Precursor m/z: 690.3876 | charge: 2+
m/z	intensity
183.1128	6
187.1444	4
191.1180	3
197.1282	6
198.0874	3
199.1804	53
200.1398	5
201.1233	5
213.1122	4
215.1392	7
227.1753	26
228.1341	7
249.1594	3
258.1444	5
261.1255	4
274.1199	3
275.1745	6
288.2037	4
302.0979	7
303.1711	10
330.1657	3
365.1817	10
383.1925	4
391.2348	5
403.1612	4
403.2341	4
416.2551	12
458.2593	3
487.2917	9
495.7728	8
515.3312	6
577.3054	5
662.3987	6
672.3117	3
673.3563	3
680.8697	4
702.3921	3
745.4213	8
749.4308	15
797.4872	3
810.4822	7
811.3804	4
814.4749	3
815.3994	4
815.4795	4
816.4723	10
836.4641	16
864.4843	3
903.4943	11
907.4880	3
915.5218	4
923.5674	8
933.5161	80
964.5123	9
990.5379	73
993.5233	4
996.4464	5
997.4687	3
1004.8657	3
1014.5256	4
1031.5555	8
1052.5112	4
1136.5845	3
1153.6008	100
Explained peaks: a2 = 199.1804 | internal NI-CO = 200.1398 | b2 = 227.1753 | internal NI = 228.1341 | y2 = 288.2037 | y8-H2O++ = 458.2593 | y9++ = 495.7728 | y4 = 515.3312 | y10++ = 577.3054 | y5 = 662.3987 | y6 = 749.4308 | y7 = 836.4641 | y8 = 933.5161 | y9 = 990.5379 | y10-NH3 = 1136.5845 | y10 = 1153.6008
Interpretation: LIYGPSSFNILR
Confidence in the match: very strong
Monoisotopic mass: 1378.7609 Da
Backbone bonds with an ion: 8 of 11
Species: Saccharomyces cerevisiae

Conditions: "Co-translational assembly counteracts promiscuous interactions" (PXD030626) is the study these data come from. Source species: Saccharomyces cerevisiae. Conditions of this sample: material: affinity pull-down eluate. Enzymatic digestion was performed using trypsin. Acquisition instrument: Orbitrap Fusion Lumos. The peak lists were processed by MaxQuant, which moves fragments of known charge to their 1+ m/z.